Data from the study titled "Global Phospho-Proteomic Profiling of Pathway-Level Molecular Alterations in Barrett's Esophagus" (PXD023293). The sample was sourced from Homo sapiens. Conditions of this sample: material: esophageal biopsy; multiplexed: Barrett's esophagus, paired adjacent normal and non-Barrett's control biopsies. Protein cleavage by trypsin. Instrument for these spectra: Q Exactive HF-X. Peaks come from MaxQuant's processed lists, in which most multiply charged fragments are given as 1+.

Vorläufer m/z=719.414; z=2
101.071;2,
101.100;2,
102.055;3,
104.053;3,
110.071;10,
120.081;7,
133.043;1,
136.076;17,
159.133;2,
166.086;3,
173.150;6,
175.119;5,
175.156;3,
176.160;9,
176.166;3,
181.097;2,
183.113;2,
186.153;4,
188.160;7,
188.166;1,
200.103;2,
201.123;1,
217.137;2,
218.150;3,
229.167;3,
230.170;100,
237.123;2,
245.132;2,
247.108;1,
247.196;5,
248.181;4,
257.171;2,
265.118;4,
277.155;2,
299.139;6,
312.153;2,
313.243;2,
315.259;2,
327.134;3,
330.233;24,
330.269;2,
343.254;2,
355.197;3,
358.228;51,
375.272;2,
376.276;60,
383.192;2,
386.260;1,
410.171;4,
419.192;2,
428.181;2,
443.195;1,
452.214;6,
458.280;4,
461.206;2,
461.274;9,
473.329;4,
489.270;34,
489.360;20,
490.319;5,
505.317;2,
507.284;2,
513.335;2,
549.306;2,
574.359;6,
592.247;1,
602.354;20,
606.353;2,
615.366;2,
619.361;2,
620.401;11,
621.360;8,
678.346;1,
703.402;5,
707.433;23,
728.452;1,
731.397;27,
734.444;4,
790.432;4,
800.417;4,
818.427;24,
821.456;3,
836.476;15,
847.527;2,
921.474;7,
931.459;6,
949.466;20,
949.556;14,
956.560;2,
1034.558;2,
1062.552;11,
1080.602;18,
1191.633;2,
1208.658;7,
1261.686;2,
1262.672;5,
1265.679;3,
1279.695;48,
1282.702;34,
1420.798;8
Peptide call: (+229.16)-IDLC(+57.02)SMLK(+229.16) [98%]
PTMs: a TMT 6/10/11-plex tag on the N-terminus, carbamidomethylation on C4 and a TMT 6/10/11-plex tag on K8
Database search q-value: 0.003
Source protein: A-kinase anchor protein 7 isoform gamma (AKAP7, Q9P0M2)
Species: Homo sapiens
Order taken from the database: L3-C4
Peaks accounted for:
| m/z | ion |
|---|---|
| 230.17 | cleaved tag |
| 376.28 | y1 |
| 731.40 | b4 |
| 818.43 | b5 |
| 707.43 | y4 |
| 949.47 | b6 |
| 489.36 | y2 |
| 1062.55 | b7 |
| 620.40 | y3 |
| 921.47 | a6 |
| 931.46 | b6-H2O |
| 703.40 | a4 |
| 458.28 | b2 |
| 800.42 | b5-H2O |
| 790.43 | a5 |
| 104.05 | imm. M |
| 343.25 | b1 |
| 1034.56 | a7 |
| 315.26 | a1 |
| 133.04 | imm. C(cam) |